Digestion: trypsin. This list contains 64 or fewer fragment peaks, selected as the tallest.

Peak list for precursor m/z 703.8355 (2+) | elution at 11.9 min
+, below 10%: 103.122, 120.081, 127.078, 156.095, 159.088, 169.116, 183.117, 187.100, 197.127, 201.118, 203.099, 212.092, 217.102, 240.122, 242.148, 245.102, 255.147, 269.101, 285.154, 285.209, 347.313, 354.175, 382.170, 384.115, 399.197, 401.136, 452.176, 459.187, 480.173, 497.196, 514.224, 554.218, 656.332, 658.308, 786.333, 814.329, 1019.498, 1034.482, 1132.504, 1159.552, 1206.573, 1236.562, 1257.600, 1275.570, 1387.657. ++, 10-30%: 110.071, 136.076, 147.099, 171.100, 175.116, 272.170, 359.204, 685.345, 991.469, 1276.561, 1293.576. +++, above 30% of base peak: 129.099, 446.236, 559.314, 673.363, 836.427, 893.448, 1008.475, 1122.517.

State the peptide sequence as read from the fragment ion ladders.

Since the precursor at m/z 703.8355 has charge 2+, its neutral mass is 1405.656 Da.

The y series is read from the C-terminus and starts from water plus a proton (19.018):
y1 175.116: +156.098 = R
y2 272.170: +97.054 = P
y3 359.204: +87.034 = S
y4 446.236: +87.032 = S
y5 559.314: +113.078 = L/I
y6 673.363: +114.049 = N
y7 836.427: +163.064 = Y
y8 893.448: +57.021 = G
y9 1008.475: +115.027 = D
y10 1122.517: +114.042 = N
y11 1236.562: +114.045 = N
y12 1293.576: +57.014 = G
Between the last y ion and the whole peptide (MH+): 113.09 = L/I

b ions read from the N-terminal end; the starting point is a proton (1.007):
b 285.154: +284.147 = possibly F + H, or Q + R
b 399.197: +114.043 = N
b 514.224: +115.027 = D

The matching sequence is LGNNDGYNLSSPR, which has a calculated mass of 1405.659 Da. The mass differences alone cannot distinguish L from I.

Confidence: 99%
Annotated peaks:
- y8, 893.448
- y6, 673.363
- y9, 1008.475
- y4, 446.236
- y10, 1122.517
- y5, 559.314
- y7, 836.427
- y2, 272.170
- y3, 359.204
- y12, 1293.576
- y12-NH3, 1276.561
- y1, 175.116
- imm Y, 136.076
- y6-NH3, 656.332
- b3, 285.154
- y11, 1236.562
- b6-NH3, 554.218
- y2-NH3, 255.147
- b5-NH3, 497.196
- b5, 514.224
- y12-H2O, 1275.570
- b4, 399.197
- b4-NH3, 382.170